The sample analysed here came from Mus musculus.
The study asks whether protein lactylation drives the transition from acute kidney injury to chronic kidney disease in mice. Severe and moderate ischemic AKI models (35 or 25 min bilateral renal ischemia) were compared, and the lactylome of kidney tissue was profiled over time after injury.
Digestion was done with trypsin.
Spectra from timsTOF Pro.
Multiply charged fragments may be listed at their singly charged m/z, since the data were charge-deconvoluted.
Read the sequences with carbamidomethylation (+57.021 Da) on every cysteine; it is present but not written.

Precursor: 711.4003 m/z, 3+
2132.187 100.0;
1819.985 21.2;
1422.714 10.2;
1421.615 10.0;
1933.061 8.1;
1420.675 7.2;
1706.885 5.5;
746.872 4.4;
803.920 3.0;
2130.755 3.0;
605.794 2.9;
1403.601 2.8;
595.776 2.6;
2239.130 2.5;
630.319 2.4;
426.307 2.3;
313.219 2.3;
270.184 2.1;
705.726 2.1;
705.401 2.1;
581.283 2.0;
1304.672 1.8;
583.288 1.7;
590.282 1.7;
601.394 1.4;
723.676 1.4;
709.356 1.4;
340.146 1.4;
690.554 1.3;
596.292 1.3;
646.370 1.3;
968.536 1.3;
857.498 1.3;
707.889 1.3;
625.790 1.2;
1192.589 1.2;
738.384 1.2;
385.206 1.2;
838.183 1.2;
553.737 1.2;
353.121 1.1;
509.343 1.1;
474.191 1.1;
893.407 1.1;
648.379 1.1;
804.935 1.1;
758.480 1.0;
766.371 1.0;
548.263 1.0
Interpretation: AKILTISTLSASHYILMNR [90%]
Modifications: none; Calculated mass: 2131.1823 Da; Precursor error: -1.5 ppm; Explained intensity: 66%; Bonds covered: 7 of 18; Organism: Mus musculus; Measured neutral mass: 2131.179 Da; Specificity: one end was not made by the enzyme; Residues whose order the peaks leave open: A1-K2, T5-I6, S7-T8, S10-Y14, I15-R19
Explained peaks: 313.219: b3, 426.307: b4, 509.343: b5-H2O, 596.292: y10++, 646.370: y5, 705.401: prec-H2O+++, 705.726: prec-NH3+++, 738.384: y13-NH3++, 746.872: y13++, 1304.672: y11, 1706.885: y15, 1819.985: y16, 1933.061: y17, 2132.187: prec